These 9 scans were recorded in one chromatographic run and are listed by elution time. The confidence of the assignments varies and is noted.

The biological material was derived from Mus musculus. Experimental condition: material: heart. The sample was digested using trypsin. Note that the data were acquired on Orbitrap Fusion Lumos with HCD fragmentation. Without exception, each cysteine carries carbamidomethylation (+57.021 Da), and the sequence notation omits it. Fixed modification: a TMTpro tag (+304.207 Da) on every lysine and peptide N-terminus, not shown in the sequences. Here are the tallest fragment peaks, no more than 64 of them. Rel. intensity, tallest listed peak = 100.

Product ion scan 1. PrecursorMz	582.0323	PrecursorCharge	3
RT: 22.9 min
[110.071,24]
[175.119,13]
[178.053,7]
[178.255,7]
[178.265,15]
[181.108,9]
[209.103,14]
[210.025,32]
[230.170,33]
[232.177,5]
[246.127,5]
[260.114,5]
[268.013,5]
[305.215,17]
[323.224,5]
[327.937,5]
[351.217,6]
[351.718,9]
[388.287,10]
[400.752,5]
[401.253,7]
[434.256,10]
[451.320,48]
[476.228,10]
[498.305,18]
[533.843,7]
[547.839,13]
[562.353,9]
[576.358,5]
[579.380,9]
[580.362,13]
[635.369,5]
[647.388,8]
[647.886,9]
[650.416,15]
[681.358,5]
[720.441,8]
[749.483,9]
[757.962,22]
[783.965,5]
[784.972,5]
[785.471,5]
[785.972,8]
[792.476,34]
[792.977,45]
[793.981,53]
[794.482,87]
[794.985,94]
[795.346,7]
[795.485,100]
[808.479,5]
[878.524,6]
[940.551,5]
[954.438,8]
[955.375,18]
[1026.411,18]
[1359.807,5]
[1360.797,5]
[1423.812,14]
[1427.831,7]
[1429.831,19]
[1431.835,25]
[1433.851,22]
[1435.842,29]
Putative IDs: {"EKEVAQK": "90%"}
Backbone bonds with an ion: 6 of 6
Assignments: 305.215: whole tag | 434.256: b_1 | 451.320: y_1 | 498.305: b_3^2 | 547.839: b_4^2 | 562.353: y_2-NH3 | 576.358: precursor-NH3^3 | 579.380: y_2 | 647.388: b_6^2 | 647.886: b_6^2 iso1 | 650.416: y_3 | 749.483: y_4 | 878.524: y_5

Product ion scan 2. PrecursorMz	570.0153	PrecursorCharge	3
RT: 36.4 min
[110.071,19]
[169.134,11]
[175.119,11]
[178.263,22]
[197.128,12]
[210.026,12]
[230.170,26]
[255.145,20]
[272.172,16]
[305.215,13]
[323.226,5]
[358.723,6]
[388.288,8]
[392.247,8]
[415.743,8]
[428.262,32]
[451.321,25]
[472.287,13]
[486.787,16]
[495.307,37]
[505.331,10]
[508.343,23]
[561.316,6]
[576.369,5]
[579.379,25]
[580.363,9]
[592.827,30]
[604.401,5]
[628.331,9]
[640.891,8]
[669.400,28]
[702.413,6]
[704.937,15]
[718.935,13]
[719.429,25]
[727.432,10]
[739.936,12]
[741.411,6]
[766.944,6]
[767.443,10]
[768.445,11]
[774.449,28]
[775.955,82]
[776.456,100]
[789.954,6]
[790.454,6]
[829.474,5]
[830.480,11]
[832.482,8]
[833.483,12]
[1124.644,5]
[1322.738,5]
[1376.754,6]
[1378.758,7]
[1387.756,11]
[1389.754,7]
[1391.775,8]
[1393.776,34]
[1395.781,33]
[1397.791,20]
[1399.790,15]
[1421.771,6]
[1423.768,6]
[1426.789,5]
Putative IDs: {"SIVDKEGVPR": "99%"}
Backbone bonds with an ion: 9 of 9
Assignments: 175.119: y_1 | 255.145: y_2-NH3 | 272.172: y_2 | 305.215: whole tag | 392.247: b_1 | 428.262: y_4 | 495.307: y_6^2 | 505.331: b_2 | 576.369: b_5^2 | 604.401: b_3 | 640.891: b_6^2 | 669.400: b_7^2 | 718.935: b_8^2 | 719.429: b_4

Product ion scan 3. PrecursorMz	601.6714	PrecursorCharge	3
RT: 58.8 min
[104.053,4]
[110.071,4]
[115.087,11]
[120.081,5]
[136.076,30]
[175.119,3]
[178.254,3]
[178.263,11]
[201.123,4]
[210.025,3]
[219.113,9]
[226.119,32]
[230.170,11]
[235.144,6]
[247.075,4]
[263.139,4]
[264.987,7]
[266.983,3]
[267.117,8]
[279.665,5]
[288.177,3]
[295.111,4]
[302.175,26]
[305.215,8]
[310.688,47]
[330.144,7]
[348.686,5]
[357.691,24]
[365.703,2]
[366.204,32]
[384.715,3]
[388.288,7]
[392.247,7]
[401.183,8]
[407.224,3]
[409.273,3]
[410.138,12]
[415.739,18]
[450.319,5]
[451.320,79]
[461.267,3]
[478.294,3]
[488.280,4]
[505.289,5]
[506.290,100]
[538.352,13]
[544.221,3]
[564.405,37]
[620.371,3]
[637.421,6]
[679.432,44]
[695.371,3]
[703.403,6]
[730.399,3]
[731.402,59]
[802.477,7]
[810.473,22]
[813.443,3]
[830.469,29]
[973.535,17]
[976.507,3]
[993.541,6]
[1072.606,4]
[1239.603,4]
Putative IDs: {"SNPQVYMDIK": "99%"}
Backbone bonds with an ion: 8 of 9
Assignments: 104.053: imm. M | 136.076: imm. Y | 226.119: internal PQ | 235.144: internal VY-CO | 247.075: internal MD | 263.139: internal VY | 267.117: internal YM-CO | 295.111: internal YM | 305.215: whole tag | 392.247: b_1 | 410.138: internal YMD | 451.320: y_1 | 478.294: a_2 | 488.280: b_2-H2O | 506.290: b_2 | 564.405: y_2 | 679.432: y_3 | 703.403: a_4 | 731.402: b_4 | 802.477: a_5 | 810.473: y_4 | 813.443: b_5-NH3 | 830.469: b_5 | 973.535: y_5 | 976.507: b_6-NH3 | 993.541: b_6 | 1072.606: y_6 | 1239.603: b_8

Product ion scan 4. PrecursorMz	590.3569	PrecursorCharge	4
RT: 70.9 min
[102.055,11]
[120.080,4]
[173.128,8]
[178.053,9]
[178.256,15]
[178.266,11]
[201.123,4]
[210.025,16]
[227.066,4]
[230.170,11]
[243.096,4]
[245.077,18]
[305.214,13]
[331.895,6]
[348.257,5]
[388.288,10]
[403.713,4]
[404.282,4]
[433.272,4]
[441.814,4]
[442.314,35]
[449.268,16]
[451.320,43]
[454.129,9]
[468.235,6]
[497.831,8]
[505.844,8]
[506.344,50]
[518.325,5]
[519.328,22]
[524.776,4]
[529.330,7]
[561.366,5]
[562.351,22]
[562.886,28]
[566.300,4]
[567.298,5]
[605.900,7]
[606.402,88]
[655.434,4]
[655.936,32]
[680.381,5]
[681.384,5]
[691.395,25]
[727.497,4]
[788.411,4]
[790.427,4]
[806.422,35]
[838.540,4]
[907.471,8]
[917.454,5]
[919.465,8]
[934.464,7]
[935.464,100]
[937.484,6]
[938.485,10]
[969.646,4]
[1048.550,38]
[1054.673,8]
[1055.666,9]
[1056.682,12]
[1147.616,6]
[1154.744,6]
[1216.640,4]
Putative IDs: {"SVEDAEIKTNVLK": "85%", "anything else": "15%"}
Backbone bonds with an ion: 4 of 12
Assignments: 102.055: imm. E | 305.214: whole tag | 451.320: y_1 | 655.936: y_6^2 | 788.411: b_5-H2O | 806.422: b_5 | 907.471: a_6 | 917.454: b_6-H2O | 935.464: b_6 | 1048.550: b_7

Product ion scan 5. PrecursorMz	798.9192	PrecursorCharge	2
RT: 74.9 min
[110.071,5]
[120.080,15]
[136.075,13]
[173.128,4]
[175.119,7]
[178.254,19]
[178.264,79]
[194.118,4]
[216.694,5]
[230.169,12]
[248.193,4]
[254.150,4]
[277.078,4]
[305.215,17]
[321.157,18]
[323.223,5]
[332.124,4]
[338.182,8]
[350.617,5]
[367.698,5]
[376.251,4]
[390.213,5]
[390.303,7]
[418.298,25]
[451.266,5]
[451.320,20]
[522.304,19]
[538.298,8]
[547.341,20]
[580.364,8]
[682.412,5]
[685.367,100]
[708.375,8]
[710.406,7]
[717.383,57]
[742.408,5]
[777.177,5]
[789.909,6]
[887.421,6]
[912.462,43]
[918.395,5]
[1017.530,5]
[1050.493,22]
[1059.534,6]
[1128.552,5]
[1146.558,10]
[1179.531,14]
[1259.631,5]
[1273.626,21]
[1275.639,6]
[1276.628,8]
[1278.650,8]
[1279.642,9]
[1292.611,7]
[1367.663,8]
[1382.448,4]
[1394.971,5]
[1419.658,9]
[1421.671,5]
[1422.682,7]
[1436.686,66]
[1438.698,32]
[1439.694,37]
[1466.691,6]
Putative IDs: {"LEYSDFSIRY": "99%"}
Backbone bonds with an ion: 8 of 9
Assignments: 120.080: imm. F | 136.075: imm. Y | 305.215: whole tag | 321.157: y_2-NH3 | 338.182: y_2 | 390.303: a_1 | 418.298: b_1 | 451.266: y_3 | 538.298: y_4 | 547.341: b_2 | 682.412: a_3 | 685.367: y_5 | 708.375: b_9^2 | 710.406: b_3 | 789.909: precursor-H2O^2 | 887.421: y_7 | 912.462: b_5 | 1050.493: y_8 | 1059.534: b_6 | 1128.552: b_7-H2O | 1146.558: b_7 | 1179.531: y_9

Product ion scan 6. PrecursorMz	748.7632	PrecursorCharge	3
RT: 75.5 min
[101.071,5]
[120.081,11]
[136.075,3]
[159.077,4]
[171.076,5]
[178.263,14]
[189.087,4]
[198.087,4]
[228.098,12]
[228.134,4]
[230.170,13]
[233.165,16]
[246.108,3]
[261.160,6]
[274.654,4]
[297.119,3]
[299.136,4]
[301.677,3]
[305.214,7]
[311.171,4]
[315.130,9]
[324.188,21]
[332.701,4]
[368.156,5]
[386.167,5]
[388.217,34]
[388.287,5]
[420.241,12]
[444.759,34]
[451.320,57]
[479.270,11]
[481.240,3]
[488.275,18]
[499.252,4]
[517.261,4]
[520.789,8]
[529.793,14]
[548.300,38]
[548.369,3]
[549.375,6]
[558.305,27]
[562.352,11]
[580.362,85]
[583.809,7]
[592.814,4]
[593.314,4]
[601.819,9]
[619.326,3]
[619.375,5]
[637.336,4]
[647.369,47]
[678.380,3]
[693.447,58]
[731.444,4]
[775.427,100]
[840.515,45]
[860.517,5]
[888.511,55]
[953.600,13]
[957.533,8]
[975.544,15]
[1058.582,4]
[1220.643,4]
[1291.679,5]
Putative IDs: {"DQVQISTGSALFIEK": "99%"}
Backbone bonds with an ion: 12 of 14
Assignments: 101.071: imm. Q | 120.081: imm. F | 159.077: internal TG | 171.076: internal ST-H2O | 189.087: internal ST | 228.098: internal STG-H2O | 228.134: internal QV | 233.165: internal LF-CO | 246.108: internal STG | 261.160: internal LF | 305.214: whole tag | 420.241: b_1 | 451.320: y_1 | 548.300: b_2 | 562.352: y_2-H2O | 580.362: y_2 | 619.375: a_3 | 647.369: b_3 | 693.447: y_3 | 775.427: b_4 | 840.515: y_4 | 860.517: a_5 | 888.511: b_5 | 953.600: y_5 | 957.533: b_6-H2O | 975.544: b_6 | 1058.582: b_7-H2O | 1220.643: b_9 | 1291.679: b_10

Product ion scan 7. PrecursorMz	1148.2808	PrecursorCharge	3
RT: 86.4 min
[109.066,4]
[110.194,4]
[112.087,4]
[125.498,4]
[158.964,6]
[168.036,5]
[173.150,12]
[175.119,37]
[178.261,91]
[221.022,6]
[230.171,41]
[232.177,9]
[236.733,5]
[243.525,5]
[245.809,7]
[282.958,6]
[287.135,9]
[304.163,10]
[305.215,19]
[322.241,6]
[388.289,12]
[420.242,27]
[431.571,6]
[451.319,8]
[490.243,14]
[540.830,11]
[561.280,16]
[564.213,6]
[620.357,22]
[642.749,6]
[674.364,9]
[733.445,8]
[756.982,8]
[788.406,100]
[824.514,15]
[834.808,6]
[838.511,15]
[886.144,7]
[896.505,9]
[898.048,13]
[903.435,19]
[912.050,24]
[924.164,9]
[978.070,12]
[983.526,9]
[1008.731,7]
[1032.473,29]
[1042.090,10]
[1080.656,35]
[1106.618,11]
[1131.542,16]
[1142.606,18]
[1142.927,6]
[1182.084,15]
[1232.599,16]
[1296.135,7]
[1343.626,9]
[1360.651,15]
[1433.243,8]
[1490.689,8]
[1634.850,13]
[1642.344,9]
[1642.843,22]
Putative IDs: {"DKLDKYFMEQTVEDNLAWER": "99%"}
Backbone bonds with an ion: 17 of 19
Assignments: 112.087: imm. R-NH3 | 175.119: y_1 | 287.135: y_2-NH3 | 304.163: y_2 | 305.215: whole tag | 420.242: b_1 | 490.243: y_3 | 540.830: b_4^2 | 561.280: y_4 | 674.364: y_5 | 756.982: b_5^2 | 788.406: y_6 | 838.511: b_6^2 | 903.435: y_7 | 912.050: b_7^2 | 1032.473: y_8 | 1042.090: b_9^2 | 1080.656: b_4 | 1131.542: y_9 | 1142.606: precursor-NH3^3 | 1182.084: y_16^2 | 1232.599: y_10 | 1296.135: y_18^2 | 1343.626: y_11-NH3 | 1360.651: y_11 | 1433.243: b_16-NH3^2 | 1634.850: b_19^2

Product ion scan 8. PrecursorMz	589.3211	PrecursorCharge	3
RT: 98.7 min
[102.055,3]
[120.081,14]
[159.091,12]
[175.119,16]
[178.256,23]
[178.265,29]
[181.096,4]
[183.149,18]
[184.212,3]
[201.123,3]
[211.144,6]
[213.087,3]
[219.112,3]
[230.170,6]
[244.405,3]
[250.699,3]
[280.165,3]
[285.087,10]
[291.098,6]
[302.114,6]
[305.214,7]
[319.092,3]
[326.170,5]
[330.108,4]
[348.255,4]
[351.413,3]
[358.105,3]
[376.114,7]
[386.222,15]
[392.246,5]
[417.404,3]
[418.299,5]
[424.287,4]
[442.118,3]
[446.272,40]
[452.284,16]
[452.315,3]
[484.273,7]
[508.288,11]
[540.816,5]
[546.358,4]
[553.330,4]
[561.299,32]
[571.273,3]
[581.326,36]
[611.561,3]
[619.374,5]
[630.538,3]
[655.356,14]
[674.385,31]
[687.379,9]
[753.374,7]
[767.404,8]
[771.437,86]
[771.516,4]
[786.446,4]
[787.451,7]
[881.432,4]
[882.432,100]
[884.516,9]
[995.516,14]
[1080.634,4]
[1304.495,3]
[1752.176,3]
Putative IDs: {"FEWDLPLDGTLR": "99%"}
Backbone bonds with an ion: 9 of 11
Assignments: 102.055: imm. E | 120.081: imm. F | 159.091: imm. W | 175.119: y_1 | 183.149: internal LP-CO | 211.144: internal LP | 302.114: internal WD | 305.214: whole tag | 326.170: internal DLP | 386.222: y_7^2 | 424.287: a_1 | 446.272: y_4 | 452.284: b_1 | 553.330: a_2 | 561.299: y_5 | 581.326: b_2 | 674.385: y_6 | 767.404: b_3 | 771.437: y_7 | 882.432: b_4 | 884.516: y_8 | 995.516: b_5

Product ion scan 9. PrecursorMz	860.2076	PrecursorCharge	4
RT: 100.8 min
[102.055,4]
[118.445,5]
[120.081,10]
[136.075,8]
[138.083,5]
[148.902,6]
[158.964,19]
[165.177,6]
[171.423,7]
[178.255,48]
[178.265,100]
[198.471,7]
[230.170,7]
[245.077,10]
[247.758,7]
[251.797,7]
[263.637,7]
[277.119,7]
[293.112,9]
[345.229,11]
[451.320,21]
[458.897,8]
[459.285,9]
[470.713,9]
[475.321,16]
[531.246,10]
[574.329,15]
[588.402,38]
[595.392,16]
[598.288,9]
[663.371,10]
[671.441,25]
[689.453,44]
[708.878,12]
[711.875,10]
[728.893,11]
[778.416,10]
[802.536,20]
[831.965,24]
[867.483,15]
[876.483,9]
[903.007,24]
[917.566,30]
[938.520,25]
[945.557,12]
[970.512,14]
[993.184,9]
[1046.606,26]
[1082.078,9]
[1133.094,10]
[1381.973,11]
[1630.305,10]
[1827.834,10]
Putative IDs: {"AVLTIDETGTEAAAATVFEAVPM[Oxidation]SM[Oxidation]PPILR": "60%", "anything else": "40%"}
Assignments: 102.055: imm. E | 120.081: imm. F | 475.321: b_2 | 588.402: b_3 | 595.392: y_5 | 671.441: b_4-H2O | 689.453: b_4 | 802.536: b_5 | 917.566: b_6 | 1046.606: b_7